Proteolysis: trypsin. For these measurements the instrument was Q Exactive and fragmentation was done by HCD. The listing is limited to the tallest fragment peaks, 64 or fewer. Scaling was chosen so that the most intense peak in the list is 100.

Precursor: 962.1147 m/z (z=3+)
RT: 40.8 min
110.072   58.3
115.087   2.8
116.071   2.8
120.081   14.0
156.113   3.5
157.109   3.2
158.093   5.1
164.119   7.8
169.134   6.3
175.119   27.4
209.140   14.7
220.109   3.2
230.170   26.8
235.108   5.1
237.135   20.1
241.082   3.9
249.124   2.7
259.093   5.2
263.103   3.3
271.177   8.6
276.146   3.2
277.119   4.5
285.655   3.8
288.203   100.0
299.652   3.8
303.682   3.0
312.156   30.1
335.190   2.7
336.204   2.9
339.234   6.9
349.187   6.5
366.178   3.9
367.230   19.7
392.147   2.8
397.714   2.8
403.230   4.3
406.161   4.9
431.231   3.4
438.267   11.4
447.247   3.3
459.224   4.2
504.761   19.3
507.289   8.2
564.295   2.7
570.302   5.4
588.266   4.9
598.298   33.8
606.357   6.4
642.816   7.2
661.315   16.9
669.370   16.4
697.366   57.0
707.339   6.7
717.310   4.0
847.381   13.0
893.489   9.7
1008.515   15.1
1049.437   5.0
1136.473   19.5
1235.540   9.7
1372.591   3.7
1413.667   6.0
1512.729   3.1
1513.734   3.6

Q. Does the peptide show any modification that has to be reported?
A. Affirmative: a TMT 6/10/11-plex tag on the N-terminus, carbamidomethylation on C3 and deamidation on N16.

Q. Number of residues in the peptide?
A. 23 residues long.

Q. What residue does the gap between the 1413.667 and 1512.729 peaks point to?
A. Gap of 99.062 observed, consistent with residue mass 99.068 for valine (V).

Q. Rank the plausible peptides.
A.
1) (+229.16)-HAC(+57.02)VPVDFEEVHVSSN(+0.98)ADEEDIR (confidence 98%)

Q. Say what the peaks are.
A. [(110.07, "H immonium"), (120.08, "F immonium"), (157.11, "y1-H2O"), (158.09, "y1-NH3"), (175.12, "y1"), (209.14, "int(VH-CO)"), (230.17, "whole tag"), (235.11, "int(DF-CO)"), (237.14, "int(VH)"), (241.08, "int(EE-H2O)"), (249.12, "int(FE-CO)"), (259.09, "int(EE)"), (263.10, "int(DF)"), (271.18, "y2-NH3"), (277.12, "int(FE)"), (288.20, "y2"), (299.65, "b3^2+"), (312.16, "int(PVD)"), (336.20, "int(VHV)"), (339.23, "a1"), (349.19, "b4^2+"), (366.18, "int(EVH)"), (367.23, "b1"), (392.15, "int(DFE)"), (397.71, "b5^2+"), (403.23, "y3"), (406.16, "int(FEE)"), (438.27, "b2"), (447.25, "b6^2+"), (459.22, "int(PVDF)"), (504.76, "b7^2+"), (570.30, "a3"), (588.27, "int(PVDFE)"), (598.30, "b3"), (642.82, "b9^2+"), (661.32, "y5"), (669.37, "a4"), (697.37, "b4"), (707.34, "b10^2+"), (717.31, "int(PVDFEE)"), (847.38, "y7"), (893.49, "b6"), (1008.52, "b7"), (1049.44, "y9"), (1136.47, "y10"), (1235.54, "y11"), (1372.59, "y12"), (1413.67, "b10"), (1512.73, "b11"), (1513.73, "b11 M+1")]

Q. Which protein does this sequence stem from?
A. Isocitrate dehydrogenase [NAD] subunit gamma 1, mitochondrial (Idh3g, P70404), residues 79 to 101.

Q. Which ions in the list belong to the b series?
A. b1, b2, b3, b4, b5, b6, b7, b9, b10 and b11.

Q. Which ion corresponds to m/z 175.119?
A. Assignment for m/z 175.119: y1, i.e. the last residue (R), charge 1+.

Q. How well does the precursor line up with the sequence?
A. Since the calculated m/z is 962.1134, the error works out to +1.3 ppm.